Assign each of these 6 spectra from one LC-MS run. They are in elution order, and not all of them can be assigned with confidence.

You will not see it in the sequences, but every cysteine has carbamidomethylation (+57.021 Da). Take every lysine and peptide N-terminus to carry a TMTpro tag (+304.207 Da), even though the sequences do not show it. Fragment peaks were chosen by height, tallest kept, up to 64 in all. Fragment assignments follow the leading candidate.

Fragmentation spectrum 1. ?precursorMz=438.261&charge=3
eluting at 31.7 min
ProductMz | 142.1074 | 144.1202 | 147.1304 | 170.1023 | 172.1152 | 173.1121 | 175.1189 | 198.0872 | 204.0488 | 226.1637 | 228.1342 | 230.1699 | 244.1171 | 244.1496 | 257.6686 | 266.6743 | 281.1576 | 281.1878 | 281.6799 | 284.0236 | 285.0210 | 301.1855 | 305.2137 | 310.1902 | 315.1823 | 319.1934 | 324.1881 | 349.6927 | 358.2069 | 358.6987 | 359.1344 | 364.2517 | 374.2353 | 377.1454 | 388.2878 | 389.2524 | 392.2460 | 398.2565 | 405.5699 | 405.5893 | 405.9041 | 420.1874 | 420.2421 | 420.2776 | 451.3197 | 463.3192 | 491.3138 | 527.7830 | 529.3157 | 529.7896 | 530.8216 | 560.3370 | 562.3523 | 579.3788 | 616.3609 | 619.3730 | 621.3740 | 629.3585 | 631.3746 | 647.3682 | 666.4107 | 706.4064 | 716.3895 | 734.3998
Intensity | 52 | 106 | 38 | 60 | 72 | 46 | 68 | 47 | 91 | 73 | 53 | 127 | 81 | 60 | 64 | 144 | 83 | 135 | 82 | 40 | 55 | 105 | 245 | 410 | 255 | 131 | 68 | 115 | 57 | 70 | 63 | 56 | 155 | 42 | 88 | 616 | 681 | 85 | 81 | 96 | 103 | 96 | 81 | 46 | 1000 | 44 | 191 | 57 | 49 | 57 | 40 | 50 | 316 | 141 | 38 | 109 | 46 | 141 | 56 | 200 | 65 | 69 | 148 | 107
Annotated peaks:
* 451.3197 = y1
* 392.2460 = b1
* 562.3523 = y2-NH3
* 305.2137 = tag ion
* 647.3682 = b4
* 491.3138 = b2
* 716.3895 = b5-H2O
* 629.3585 = b4-H2O
* 579.3788 = y2
* 619.3730 = a4
* 734.3998 = b5
* 281.6799 = y2-NH3(2+)
* 226.1637 = y1(2+)
* 706.4064 = a5
* 666.4107 = y3
* 364.2517 = a1
* 560.3370 = b3
* 463.3192 = a2
Top candidate: SVS[Dehydrated]SSQK (prob. 55%); SVSS[Dehydrated]SQK (prob. 35%)
Organism: Homo sapiens

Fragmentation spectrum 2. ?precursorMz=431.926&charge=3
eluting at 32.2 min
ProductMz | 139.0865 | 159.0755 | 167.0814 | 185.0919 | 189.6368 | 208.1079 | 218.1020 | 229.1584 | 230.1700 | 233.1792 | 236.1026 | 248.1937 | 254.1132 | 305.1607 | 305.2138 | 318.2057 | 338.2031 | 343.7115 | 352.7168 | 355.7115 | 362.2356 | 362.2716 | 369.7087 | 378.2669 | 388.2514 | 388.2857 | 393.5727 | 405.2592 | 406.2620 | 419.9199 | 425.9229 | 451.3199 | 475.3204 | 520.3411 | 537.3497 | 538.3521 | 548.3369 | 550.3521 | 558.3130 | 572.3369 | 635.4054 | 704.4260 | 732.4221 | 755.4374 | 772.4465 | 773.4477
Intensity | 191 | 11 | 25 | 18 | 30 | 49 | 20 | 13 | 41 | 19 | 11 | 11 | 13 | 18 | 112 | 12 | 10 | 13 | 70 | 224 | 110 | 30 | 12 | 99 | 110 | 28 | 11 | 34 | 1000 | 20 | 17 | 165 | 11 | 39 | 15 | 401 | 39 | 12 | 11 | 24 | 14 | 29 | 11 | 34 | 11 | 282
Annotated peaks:
* 406.2620 = b1
* 538.3521 = y2
* 773.4477 = y5-H2O
* 139.0865 = int. S[Dehydrated]P-CO
* 451.3199 = y1
* 305.2138 = tag ion
* 378.2669 = a1
* 352.7168 = y4(2+)
* 520.3411 = y2-H2O
* 704.4260 = y4
* 167.0814 = int. S[Dehydrated]P
* 572.3369 = b3-H2O
* 185.0919 = int. PS
* 425.9229 = precursor-H2O(3+)
* 635.4054 = y3
* 343.7115 = y4-H2O(2+)
* 254.1132 = int. PSS[Dehydrated]
* 318.2057 = y3(2+)
* 236.1026 = int. PSS[Dehydrated]-H2O
* 475.3204 = a2
Top candidate: TPSS[Dehydrated]PSK (prob. 80%); TPS[Dehydrated]SPSK (prob. 5%)
Organism: Homo sapiens

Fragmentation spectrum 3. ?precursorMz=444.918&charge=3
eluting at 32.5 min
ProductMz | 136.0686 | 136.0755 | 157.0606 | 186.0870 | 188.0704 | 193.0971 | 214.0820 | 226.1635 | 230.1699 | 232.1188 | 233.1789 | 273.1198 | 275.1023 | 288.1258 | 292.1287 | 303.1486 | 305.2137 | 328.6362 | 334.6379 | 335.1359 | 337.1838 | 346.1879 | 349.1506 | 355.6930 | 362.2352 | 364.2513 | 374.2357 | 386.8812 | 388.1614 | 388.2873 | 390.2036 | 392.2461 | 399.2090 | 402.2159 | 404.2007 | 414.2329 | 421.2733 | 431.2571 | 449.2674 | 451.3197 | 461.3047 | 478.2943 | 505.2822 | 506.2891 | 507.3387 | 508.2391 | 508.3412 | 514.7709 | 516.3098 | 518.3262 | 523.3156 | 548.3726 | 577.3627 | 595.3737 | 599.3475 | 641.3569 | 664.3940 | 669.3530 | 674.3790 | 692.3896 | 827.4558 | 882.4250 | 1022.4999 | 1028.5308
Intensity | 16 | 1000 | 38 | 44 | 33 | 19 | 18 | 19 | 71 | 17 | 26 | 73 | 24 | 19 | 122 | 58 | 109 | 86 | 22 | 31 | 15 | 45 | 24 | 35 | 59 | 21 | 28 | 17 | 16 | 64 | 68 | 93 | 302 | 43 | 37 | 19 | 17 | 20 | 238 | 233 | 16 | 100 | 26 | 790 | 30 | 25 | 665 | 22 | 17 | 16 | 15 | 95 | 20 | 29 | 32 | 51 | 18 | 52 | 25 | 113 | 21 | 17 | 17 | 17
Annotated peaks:
* 136.0755 = imm Y
* 506.2891 = b3
* 508.3412 = y2
* 449.2674 = b2
* 451.3197 = y1
* 305.2137 = tag ion
* 478.2943 = a3
* 392.2461 = b1
* 669.3530 = b4
* 641.3569 = a4
* 157.0606 = int. S[Dehydrated]S
* 595.3737 = y3
* 827.4558 = y5
* 364.2513 = a1
* 577.3627 = y3-H2O
* 431.2571 = b2-H2O
* 414.2329 = y5(2+)
* 226.1635 = y1(2+)
* 214.0820 = int. S[Dehydrated]SG
* 664.3940 = y4
* 421.2733 = a2
* 882.4250 = b7
Top candidate: SGGYS[Dehydrated]SGK (prob. 85%); SGGYSS[Dehydrated]GK (prob. 5%)
Explained intensity: 66%; Organism: Homo sapiens

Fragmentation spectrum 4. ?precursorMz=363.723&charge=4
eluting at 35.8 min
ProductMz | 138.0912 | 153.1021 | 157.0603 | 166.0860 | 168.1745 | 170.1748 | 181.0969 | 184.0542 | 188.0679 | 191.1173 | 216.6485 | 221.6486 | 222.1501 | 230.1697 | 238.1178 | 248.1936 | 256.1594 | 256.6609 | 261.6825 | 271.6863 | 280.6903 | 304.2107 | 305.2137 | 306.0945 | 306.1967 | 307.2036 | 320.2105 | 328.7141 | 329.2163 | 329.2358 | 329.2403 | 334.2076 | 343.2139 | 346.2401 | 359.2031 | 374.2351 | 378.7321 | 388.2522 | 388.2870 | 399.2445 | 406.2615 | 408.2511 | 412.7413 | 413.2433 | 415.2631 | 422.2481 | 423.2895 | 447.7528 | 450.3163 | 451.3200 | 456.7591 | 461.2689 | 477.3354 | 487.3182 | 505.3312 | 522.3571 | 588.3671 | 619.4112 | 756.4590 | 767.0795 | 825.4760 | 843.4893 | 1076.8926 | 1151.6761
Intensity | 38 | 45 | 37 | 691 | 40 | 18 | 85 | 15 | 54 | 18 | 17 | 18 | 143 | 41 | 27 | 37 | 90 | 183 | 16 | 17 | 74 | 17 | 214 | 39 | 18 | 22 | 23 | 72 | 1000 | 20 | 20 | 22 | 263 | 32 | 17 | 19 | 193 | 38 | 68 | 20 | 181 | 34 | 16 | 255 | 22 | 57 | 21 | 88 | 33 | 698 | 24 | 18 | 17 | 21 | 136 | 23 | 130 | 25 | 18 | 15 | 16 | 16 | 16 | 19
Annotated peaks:
* 451.3200 = y1
* 305.2137 = tag ion
* 406.2615 = b1
* 505.3312 = b2
* 588.3671 = b3
* 522.3571 = y2
* 487.3182 = b2-H2O
* 756.4590 = b5
* 477.3354 = a2
* 825.4760 = b6-H2O
* 261.6825 = y2(2+)
* 843.4893 = b6
Top candidate: TVT[Dehydrated]PASSAK (prob. 90%)
Explained intensity: 26%; Organism: Homo sapiens

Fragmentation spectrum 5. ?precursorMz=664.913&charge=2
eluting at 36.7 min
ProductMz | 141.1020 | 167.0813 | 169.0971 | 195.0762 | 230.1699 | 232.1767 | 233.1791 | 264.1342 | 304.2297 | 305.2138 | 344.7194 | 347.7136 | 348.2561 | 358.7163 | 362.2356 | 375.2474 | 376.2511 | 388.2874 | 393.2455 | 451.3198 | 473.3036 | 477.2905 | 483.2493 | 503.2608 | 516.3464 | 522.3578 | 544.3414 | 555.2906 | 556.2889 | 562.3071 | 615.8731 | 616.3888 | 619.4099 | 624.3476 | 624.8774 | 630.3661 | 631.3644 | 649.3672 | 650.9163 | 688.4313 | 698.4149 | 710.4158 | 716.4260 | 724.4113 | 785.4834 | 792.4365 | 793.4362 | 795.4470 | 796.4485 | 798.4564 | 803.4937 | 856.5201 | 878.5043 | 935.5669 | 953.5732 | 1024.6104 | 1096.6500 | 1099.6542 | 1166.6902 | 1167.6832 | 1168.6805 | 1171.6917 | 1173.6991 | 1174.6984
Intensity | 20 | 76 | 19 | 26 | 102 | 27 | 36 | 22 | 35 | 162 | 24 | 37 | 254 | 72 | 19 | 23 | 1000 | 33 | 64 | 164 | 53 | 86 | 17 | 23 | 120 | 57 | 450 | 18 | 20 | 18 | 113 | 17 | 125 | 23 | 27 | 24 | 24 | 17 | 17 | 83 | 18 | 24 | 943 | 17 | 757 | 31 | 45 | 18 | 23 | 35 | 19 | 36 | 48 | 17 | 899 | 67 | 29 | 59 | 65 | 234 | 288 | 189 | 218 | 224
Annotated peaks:
* 376.2511 = b1
* 953.5732 = y7
* 785.4834 = y5
* 544.3414 = b3
* 348.2561 = a1
* 451.3198 = y1
* 305.2138 = tag ion
* 619.4099 = y3
* 516.3464 = a3
* 477.2905 = y7(2+)
* 688.4313 = y4
* 167.0813 = int. PS[Dehydrated]
* 393.2455 = y5(2+)
* 522.3578 = y2
* 473.3036 = b2
* 878.5043 = b7
* 856.5201 = y6
* 710.4158 = b5
* 344.7194 = y4(2+)
* 503.2608 = int. PAPS[Dehydrated]PA
* 264.1342 = int. PS[Dehydrated]P
* 141.1020 = int. PA-CO
* 169.0971 = int. PA
* 935.5669 = y7-H2O
Top candidate: APAPS[Dehydrated]PAK (prob. 90%)
Explained intensity: 58%; Organism: Homo sapiens

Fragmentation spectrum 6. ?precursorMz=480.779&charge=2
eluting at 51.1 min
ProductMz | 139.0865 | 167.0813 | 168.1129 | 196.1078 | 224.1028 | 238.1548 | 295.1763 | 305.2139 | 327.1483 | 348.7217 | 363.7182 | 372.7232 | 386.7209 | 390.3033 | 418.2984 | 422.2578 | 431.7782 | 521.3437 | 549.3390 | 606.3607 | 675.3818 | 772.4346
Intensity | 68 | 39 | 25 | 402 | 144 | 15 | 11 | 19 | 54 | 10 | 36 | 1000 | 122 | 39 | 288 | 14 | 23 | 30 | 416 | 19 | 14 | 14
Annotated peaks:
* 549.3390 = b2
* 418.2984 = b1
* 224.1028 = int. GS[Dehydrated]P
* 390.3033 = a1
* 521.3437 = a2
* 606.3607 = b3
* 305.2139 = tag ion
* 675.3818 = b4
* 772.4346 = b5
Top candidate: LMGS[Dehydrated]PVA (prob. 90%)
Explained intensity: 35%; Organism: Homo sapiens

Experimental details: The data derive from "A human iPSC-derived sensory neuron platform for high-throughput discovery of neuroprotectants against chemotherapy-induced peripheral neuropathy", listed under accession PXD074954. organism=Homo sapiens. The enzyme used for digestion was trypsin. Mass spectrometer Orbitrap Ascend, fragmentation HCD.